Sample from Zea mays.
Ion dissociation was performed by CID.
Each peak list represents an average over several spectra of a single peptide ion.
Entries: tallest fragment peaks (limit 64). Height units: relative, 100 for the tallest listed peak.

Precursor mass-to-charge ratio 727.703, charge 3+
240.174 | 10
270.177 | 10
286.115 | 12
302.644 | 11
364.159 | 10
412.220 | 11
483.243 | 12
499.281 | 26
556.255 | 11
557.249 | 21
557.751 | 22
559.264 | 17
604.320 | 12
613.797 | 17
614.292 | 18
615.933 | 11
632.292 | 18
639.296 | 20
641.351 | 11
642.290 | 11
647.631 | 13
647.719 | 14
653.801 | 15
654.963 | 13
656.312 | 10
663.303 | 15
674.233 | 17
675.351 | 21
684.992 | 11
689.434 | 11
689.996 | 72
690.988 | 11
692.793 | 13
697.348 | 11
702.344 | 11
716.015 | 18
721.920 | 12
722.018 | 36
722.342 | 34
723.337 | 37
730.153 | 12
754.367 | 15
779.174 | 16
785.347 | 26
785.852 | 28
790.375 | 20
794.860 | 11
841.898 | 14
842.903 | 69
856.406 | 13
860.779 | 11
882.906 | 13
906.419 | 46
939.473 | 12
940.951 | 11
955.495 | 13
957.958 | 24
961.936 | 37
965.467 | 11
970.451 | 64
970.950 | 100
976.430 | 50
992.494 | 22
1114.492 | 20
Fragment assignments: {"675.35": "y5", "790.38": "y6", "976.43": "y8", "557.25": "y9++", "613.80": "y10++", "785.35": "y13++", "841.90": "y14++", "906.42": "y15++", "970.45": "y16++", "690.00": "y17+++", "499.28": "b4", "955.50": "b8", "961.94": "y16-NH3++", "722.02": "p-NH3+++", "557.75": "y9++ isotope", "614.29": "y10++ isotope", "722.34": "p-NH3+++ isotope", "785.85": "y13++ isotope", "970.95": "y16++ isotope"}
Peptide candidates:
  IKQEIDVELHGEDQSWVR (confidence 99%)
Mods: none
Molecular formula: C95H149N27O32
Intensity explained: 49%
Bond coverage: 10 of 17